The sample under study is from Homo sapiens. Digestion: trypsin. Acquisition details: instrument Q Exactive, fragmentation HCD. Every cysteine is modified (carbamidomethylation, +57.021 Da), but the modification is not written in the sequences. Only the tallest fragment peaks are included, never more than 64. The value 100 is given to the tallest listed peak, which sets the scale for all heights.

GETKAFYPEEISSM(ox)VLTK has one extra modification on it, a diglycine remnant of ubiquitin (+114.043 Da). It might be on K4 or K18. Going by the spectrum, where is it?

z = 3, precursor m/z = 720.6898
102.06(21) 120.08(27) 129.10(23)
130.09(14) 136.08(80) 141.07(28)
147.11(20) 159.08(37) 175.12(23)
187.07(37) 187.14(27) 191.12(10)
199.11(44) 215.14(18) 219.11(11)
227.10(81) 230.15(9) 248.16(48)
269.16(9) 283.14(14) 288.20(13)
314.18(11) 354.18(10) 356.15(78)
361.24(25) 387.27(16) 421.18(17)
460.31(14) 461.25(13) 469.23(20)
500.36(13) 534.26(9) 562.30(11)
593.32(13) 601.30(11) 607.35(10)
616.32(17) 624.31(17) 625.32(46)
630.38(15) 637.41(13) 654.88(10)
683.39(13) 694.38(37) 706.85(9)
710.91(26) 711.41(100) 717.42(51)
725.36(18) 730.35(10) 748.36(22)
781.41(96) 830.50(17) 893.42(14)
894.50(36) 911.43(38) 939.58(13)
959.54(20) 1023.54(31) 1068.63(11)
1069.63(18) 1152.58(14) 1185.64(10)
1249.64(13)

The site is K4, that is, GETK(gg)AFYPEEISSM(ox)VLTK. Ion(s) y2+ at 248.16, y11++ at 625.32 and y7+ at 781.41: match for K4, no match for K18.

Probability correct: 99%
Peaks accounted for:
ion	m/z
imm(E)	102.06
imm(F)	120.08
y1-H2O+	129.10
y1-NH3+	130.09
imm(Y)	136.08
y1+	147.11
a2+	159.08
b2+	187.07
internal LT-CO	187.14
internal AF-CO	191.12
internal PE-CO	199.11
internal LT	215.14
internal AF	219.11
internal PE	227.10
y2-H2O+	230.15
y2+	248.16
internal K(gg)A	314.18
internal PEE	356.15
y3+	361.24
internal SSM(ox)V	421.18
y4+	460.31
internal K(gg)AF	461.25
internal PEEI	469.23
internal TK(gg)AF	562.30
y11-CH4SO++	593.32
b5+	601.30
y5+	607.35
y11-H2O++	616.32
internal K(gg)AFY	624.31
y11++	625.32
y6-CH4SO+	630.38
y6+	694.38
y12++	706.85
y7-CH4SO+	717.42
b6-H2O+	730.35
b6+	748.36
y7+	781.41
y8-CH4SO+	830.50
b7-H2O+	893.42
y8+	894.50
b7+	911.43
y9-CH4SO+	959.54
y9+	1023.54
y10+	1152.58
y11-CH4SO+	1185.64
y11+	1249.64